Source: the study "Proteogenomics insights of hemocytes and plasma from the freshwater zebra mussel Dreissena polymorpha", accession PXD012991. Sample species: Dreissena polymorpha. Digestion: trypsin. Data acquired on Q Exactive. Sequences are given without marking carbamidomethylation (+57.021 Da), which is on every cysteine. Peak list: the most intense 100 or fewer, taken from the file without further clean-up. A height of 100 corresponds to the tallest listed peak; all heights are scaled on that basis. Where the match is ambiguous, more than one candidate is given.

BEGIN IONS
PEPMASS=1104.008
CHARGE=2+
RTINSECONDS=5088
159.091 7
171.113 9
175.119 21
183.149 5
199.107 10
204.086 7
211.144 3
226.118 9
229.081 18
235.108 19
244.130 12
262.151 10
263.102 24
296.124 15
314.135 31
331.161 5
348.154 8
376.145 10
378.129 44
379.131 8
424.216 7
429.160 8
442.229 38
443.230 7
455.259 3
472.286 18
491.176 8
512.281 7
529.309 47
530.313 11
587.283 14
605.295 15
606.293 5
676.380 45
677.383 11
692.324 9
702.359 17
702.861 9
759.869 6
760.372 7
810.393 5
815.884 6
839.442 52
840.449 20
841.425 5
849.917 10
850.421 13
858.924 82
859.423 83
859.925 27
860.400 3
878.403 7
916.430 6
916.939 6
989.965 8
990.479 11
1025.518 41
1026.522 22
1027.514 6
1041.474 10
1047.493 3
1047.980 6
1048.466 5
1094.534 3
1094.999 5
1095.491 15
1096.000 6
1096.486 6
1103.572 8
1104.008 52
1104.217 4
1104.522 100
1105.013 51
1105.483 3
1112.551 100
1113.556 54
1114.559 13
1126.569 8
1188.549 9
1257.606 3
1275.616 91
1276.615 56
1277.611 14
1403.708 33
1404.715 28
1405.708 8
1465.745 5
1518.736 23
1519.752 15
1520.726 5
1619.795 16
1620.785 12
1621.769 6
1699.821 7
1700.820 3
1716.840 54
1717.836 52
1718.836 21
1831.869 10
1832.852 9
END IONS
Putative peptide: [Acetyl]-ADFDPTDKYSWYFGPLSR, 0.99
Modifications: acetylation on the N-terminus | Chemical formula: C104H139N23O31 | Explained intensity: 84% | Protein match: Adapter molecule Crk (DPMN_008509, A0A9D4MV96) | Neutral mass: 2206.001 Da | Residues the ladder does not order: P15-L16
Explained peaks: {"159.09": "imm W", "171.11": "internal PT-CO", "175.12": "y1", "183.15": "internal PL-CO", "199.11": "internal PT", "211.14": "internal PL", "229.08": "b2", "235.11": "internal DF-CO", "244.13": "internal DK", "262.15": "y2", "263.10": "internal DF", "296.12": "internal DPT-H2O", "314.14": "internal DPT", "348.15": "a3", "376.15": "b3", "378.13": "internal DFD", "379.13": "internal DFD isotope", "429.16": "internal DPTD", "442.23": "internal PTDK", "443.23": "internal PTDK isotope", "455.26": "y4-NH3", "472.29": "y4", "491.18": "b4", "512.28": "y5-NH3", "529.31": "y5", "530.31": "y5 isotope", "605.30": "internal PTDKY", "606.29": "internal PTDKY isotope", "676.38": "y6", "677.38": "y6 isotope", "692.32": "internal PTDKYS", "702.36": "y11^2+", "702.86": "y11^2+ isotope", "759.87": "y12^2+", "760.37": "y12^2+ isotope", "810.39": "y13^2+", "839.44": "y7", "840.45": "y7 isotope", "849.92": "y14-H2O^2+", "850.42": "y14-NH3^2+", "858.92": "y14^2+", "859.42": "y14^2+ isotope", "859.93": "y14^2+ 2nd isotope", "916.43": "y15^2+", "916.94": "y15^2+ isotope", "989.97": "y16^2+", "1025.52": "y8", "1026.52": "y8 isotope", "1047.49": "y17^2+", "1094.53": "y9-H2O", "1095.00": "parent-H2O^2+", "1095.49": "parent-NH3^2+", "1096.00": "parent-NH3^2+ isotope", "1104.01": "parent^2+", "1112.55": "y9", "1113.56": "y9 isotope", "1114.56": "y9 2nd isotope", "1257.61": "y10-H2O", "1275.62": "y10", "1276.62": "y10 isotope", "1277.61": "y10 2nd isotope", "1403.71": "y11", "1404.72": "y11 isotope", "1405.71": "y11 2nd isotope", "1518.74": "y12", "1519.75": "y12 isotope", "1619.80": "y13", "1620.79": "y13 isotope", "1699.82": "y14-NH3", "1700.82": "y14-NH3 isotope", "1716.84": "y14", "1717.84": "y14 isotope", "1718.84": "y14 2nd isotope", "1831.87": "y15"}